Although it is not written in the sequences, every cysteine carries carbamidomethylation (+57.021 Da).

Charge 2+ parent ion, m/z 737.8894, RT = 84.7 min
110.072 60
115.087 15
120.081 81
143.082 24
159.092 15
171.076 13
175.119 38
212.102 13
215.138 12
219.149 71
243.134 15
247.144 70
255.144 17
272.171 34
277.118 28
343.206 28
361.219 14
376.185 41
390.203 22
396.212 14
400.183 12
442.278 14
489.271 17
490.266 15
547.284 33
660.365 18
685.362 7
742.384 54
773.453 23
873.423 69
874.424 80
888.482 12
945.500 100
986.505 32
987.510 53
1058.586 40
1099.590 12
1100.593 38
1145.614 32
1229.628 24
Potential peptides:
1. VFELLMGNEVAPR [almost certain, 99%]
Calculated monoisotopic mass: 1473.7650 Da; Bonds covered: 10 of 12; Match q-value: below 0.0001
Peak identities: imm(F) = 120.081; y1 = 175.119; int. EL-CO = 215.138; a2 = 219.149; int. EL = 243.134; b2 = 247.144; y2-NH3 = 255.144; y2 = 272.171; int. FE = 277.118; y3 = 343.206; b3 = 376.185; int. FEL = 390.203; int. GNEV = 400.183; y4 = 442.278; b4 = 489.271; y6 = 685.362; y7 = 742.384; y8 = 873.423; y9 = 986.505; y10 = 1099.590
Apparently also in the isolation window: AASTSIGDLLGEVSR/2 at m/z 738.39, with b2 = 143.082; y3 = 361.219; y5 = 547.284; y6 = 660.365; y7 = 773.453; y8 = 888.482; y9 = 945.500; y10 = 1058.586; y11 = 1145.614

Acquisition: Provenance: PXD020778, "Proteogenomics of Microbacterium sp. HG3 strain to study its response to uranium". Sample source (organism): Microbacterium sp. Digestion: trypsin. Spectrometer: Q Exactive HF.